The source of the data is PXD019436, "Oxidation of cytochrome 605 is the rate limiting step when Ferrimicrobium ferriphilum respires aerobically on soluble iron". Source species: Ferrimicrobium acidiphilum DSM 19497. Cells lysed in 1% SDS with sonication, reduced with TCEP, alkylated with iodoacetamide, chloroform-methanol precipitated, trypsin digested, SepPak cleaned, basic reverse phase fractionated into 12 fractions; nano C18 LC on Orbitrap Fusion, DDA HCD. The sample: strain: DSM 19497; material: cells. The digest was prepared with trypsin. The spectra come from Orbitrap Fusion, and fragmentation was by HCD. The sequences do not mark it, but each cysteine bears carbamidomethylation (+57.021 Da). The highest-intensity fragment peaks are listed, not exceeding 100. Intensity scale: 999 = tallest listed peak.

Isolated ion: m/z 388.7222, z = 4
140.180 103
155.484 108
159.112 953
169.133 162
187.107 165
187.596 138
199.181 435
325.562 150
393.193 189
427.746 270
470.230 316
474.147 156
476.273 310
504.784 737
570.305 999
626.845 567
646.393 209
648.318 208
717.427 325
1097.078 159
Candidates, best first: {"SVILMGPHAETLKR": "high, 99%"}
Modifications: none
Chemical formula: C68H118N20O19S
Calculated mass: 1550.8603 Da
Matched intensity: 68%
Bond coverage: 8 of 13
Source protein: Acetoacetyl-CoA reductase (phbB, A0A0D8FTF2)
Residues: 37-50
Order taken from the database: S1-V2, E10-R14
Identified fragments: 570.305 is y10 2+ | 159.112 is a2 | 504.784 is y9 2+ | 626.845 is y11 2+ | 717.427 is y6 | 476.273 is y8 2+ | 427.746 is y7 2+ | 646.393 is y5 | 187.107 is b2